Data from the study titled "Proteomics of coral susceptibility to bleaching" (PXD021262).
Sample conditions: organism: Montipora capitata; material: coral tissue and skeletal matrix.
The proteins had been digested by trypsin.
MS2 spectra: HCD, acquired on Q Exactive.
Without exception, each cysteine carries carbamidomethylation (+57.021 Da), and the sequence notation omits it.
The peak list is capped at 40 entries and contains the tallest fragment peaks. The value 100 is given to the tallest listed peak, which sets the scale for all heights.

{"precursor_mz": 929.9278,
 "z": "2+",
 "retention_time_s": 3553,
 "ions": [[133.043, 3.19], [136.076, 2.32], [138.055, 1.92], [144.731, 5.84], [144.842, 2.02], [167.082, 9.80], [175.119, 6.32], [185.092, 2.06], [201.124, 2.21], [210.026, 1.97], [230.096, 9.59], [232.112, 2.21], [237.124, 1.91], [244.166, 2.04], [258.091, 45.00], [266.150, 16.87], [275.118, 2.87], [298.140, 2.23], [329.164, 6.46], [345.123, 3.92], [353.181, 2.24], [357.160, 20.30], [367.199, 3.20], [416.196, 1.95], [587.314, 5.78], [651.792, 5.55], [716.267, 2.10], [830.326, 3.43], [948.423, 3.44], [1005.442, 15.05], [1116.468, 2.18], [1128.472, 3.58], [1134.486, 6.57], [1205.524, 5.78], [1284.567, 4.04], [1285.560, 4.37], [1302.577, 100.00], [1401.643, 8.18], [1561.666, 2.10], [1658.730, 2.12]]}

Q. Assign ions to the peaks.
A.
* 175.12 = y1 +R
* 587.31 = y5
* 948.42 = y8 +SCN
* 1005.44 = y9 +G
* 1134.49 = y10 +E
* 1205.52 = y11 +A
* 1302.58 = y12 +P
* 651.79 = y12++
* 1401.64 = y13 +V
* 1561.67 = y14 +C
* 1658.73 = y15 +P
* 201.12 = b2 +LS
* 1116.47 = y10-H2O
* 1284.57 = y12-H2O
* 1285.56 = y12-NH3
* 167.08 = int(SP-H2O)
* 185.09 = int(SP)
* 230.10 = int(PC-CO)
* 258.09 = int(PC)
* 298.14 = int(PAE)
* 345.12 = int(SPC)
* 357.16 = int(PCV)
* 133.04 = imm C(cam)

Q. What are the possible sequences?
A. LSPCVPAEGSCNPSLDR (0.99)

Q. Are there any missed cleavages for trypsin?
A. The peptide contains none.

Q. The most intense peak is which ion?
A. The signal at m/z 1302.577 is annotated y12: the last 12 residues (PAEGSCNPSLDR), charge 1+.